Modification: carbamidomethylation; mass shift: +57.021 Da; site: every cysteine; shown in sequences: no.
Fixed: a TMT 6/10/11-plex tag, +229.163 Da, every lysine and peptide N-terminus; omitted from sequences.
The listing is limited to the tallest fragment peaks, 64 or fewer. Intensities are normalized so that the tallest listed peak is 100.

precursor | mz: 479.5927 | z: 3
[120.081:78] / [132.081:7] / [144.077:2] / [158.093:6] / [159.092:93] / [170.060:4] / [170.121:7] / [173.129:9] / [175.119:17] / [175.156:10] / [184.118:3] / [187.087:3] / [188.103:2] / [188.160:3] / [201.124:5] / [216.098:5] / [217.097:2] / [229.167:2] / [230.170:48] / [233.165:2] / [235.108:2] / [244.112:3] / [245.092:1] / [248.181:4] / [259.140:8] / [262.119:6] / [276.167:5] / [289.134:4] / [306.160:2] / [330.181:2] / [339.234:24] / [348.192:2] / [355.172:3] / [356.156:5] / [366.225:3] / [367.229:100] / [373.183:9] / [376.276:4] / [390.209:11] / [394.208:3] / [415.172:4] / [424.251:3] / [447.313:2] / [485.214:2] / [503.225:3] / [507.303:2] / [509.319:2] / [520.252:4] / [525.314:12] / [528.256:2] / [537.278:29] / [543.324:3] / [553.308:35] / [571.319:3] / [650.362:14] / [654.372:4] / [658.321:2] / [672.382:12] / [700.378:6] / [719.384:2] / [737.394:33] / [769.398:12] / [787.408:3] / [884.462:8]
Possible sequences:
#1 HWFSLFNTR (prob. 0.99)
Modified residues: only the fixed ones
Explained intensity: 86%
Bonds covered: 8 of 8
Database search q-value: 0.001
Neutral mass: 1435.756 Da
Residues whose order the peaks leave open: none
Peaks accounted for:
120.08,imm F
158.09,y1-NH3
159.09,imm W
173.13,internal SL-CO
175.12,y1
184.12,b1++
188.10,internal NT-CO
201.12,internal SL
216.10,internal NT
217.10,internal FS-H2O
230.17,whole tag
235.11,internal FS
259.14,y2-NH3
262.12,internal FN
276.17,y2
330.18,internal FSL-H2O
339.23,a1
348.19,internal FSL
367.23,b1
373.18,y3-NH3
390.21,y3
394.21,b4++
520.25,y4-NH3
525.31,a2
537.28,y4
553.31,b2
650.36,y5
672.38,a3
700.38,b3
719.38,y6-H2O
737.39,y6
769.40,b4-H2O
787.41,b4
884.46,y7

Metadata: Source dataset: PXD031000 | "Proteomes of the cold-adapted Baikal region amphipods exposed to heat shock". Digest: trypsin. Mass spectrometer: Q Exactive. The peak lists were processed by MaxQuant, which moves fragments of known charge to their 1+ m/z.